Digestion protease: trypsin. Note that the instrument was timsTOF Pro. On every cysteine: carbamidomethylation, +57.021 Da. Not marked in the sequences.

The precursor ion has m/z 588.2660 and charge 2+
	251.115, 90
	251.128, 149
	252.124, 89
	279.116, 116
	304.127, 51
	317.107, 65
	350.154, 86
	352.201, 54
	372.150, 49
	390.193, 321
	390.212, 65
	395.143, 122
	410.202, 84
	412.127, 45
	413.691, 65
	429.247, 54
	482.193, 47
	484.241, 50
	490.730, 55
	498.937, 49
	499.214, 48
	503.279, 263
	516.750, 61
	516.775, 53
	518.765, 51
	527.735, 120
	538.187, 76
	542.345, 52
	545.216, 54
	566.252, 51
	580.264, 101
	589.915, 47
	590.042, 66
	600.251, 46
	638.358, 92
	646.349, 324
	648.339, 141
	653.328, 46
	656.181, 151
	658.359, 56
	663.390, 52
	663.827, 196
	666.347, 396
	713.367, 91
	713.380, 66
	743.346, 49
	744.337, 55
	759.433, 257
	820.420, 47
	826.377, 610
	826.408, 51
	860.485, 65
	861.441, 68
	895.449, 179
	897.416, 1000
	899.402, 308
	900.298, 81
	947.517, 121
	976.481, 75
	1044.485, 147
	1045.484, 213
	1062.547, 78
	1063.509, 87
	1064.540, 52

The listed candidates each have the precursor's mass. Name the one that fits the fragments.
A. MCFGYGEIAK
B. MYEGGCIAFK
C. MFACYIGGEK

Chosen: C (MFACYIGGEK). In terms of matched b and y ions, the counts are 1 for A, 2 for B and 9 for C.

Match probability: 99%
Labelled peaks:
  390.193 y4
  503.279 y5 +I
  666.347 y6 +Y
  826.377 y7 +C
  413.691 y7^2
  897.416 y8 +A
  1044.485 y9 +F
  279.116 b2 +MF
  350.154 b3 +A
  648.339 y6-18
Likely co-fragmented peptide: IDSTLEQTLR, 2+, precursor 588.32. Ions: y5 646.349, y6 759.433, y7 860.485, y8 947.517, y9 1062.547